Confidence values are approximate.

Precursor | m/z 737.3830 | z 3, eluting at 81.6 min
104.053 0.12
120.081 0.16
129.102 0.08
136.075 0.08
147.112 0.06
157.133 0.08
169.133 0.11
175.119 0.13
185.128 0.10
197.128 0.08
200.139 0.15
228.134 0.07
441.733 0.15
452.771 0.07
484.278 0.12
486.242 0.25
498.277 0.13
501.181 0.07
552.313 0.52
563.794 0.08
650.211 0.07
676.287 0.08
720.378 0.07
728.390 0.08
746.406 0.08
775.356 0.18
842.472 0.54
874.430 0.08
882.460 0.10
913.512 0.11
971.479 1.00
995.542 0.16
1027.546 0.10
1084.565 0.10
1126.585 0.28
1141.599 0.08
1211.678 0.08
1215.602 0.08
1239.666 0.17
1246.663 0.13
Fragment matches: y1 (175.119); y5 (676.287); y6 (775.356); y7 (874.430); y8 (971.479); y8++ (486.242); y9 (1084.565); y10 (1215.602); b7 (882.460); b7++ (441.733); b8 (995.542); b8++ (498.277); b9 (1126.585); b9++ (563.794); b10 (1239.666); b2-NH3++ (120.081); a10 (1211.678); int. PV-CO (169.133); int. PV (197.128); immonium M (104.053)
Peptide call: VRQPLQC[Carbamidomethyl]IMIPVVDEEQR
Confidence: 0.90
PTMs: carbamidomethylation on C7; Formula: C94H160N28O29S2; Calculated mass: 2209.1347 Da; Mass error: -3.4 ppm; Intensity explained: 57%; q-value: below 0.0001; Protein: Isoleucine--tRNA ligase (ileS, A0A6N2TT18); Residues: 922-939; Taxon: Bacteroides intestinalis; Precursor neutral mass: 2209.127 Da; Order taken from the database: V1-C7, D14-Q17

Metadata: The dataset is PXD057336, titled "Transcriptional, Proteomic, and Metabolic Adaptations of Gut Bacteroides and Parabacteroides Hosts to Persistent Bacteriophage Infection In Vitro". Enzyme: trypsin. Instrument: Orbitrap Exploris 480, HCD.